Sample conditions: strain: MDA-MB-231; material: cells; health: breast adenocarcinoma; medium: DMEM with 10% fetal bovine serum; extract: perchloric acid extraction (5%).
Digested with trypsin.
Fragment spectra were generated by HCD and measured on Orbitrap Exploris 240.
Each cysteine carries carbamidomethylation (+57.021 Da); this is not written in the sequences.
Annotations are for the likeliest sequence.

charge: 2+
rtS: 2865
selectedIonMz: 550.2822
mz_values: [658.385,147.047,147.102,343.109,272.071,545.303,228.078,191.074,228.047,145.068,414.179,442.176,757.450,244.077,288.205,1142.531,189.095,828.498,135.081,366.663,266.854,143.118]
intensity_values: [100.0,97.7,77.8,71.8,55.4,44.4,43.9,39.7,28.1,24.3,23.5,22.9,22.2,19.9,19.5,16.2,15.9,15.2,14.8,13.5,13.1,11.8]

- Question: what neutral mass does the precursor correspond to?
  Take the m/z, subtract 1.00728, multiply what remains by 2, and you get 1098.550 Da.

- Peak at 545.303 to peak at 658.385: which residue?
  Taking the difference yields 113.082, in agreement with leucine or isoleucine (L/I), residue mass 113.084.

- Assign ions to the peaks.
  288.205: y2, 545.303: y4, 658.385: y5, 757.450: y6, 828.498: y7, 272.071: b2, 343.109: b3, 442.176: b4, 244.077: a2, 414.179: a4

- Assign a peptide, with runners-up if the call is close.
  CQ[-17.0265]AVIQELR
Confidence: probable, 90%

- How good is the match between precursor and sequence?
  The calculated m/z equals 550.2819; accordingly, the error equals +0.6 ppm.

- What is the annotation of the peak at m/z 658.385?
  At m/z 658.385: y5, corresponding to the last 5 residues (IQELR), charge 1+.

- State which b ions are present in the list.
  b2, b3 and b4.

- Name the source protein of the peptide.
  Cx9C motif-containing protein 4 (CMC4, P56277), residues 28 to 36.